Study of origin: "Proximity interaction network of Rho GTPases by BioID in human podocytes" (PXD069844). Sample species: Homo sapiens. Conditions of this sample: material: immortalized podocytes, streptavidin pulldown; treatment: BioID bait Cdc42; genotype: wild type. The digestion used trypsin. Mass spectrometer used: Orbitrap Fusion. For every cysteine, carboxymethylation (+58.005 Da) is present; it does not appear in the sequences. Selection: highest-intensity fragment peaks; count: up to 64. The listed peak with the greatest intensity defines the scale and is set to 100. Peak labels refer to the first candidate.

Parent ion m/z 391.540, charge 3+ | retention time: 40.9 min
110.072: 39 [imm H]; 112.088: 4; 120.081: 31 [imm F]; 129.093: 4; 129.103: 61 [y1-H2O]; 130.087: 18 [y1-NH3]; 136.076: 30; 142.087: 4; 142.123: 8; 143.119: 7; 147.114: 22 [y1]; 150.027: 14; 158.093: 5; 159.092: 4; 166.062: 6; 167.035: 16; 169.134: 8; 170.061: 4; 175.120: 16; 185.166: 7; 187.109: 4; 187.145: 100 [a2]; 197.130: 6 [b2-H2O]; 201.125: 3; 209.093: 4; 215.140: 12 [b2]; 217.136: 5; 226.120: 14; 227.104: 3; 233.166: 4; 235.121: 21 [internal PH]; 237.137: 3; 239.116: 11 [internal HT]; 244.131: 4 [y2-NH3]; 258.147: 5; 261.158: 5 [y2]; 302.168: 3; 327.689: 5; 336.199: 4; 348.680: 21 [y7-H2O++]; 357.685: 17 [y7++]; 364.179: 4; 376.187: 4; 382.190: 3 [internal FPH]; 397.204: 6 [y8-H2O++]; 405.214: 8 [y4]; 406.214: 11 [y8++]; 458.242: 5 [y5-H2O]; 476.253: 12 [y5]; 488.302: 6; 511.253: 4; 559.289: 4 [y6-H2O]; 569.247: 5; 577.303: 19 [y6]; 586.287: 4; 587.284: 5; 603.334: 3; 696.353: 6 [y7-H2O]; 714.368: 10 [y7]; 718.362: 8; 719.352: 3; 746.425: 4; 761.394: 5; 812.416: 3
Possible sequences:
* TIFPHTAGSNK 99%
Modifications: none
Formula: C52H81N15O16
Calculated mass: 1171.5986 Da
Bond coverage: 8 of 10
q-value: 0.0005
From protein: BAR/IMD domain-containing adapter protein 2-like 1 (BAIAP2L1, Q9UHR4)
Species: Homo sapiens
Order not shown by the fragments: T1-I2, G8-S9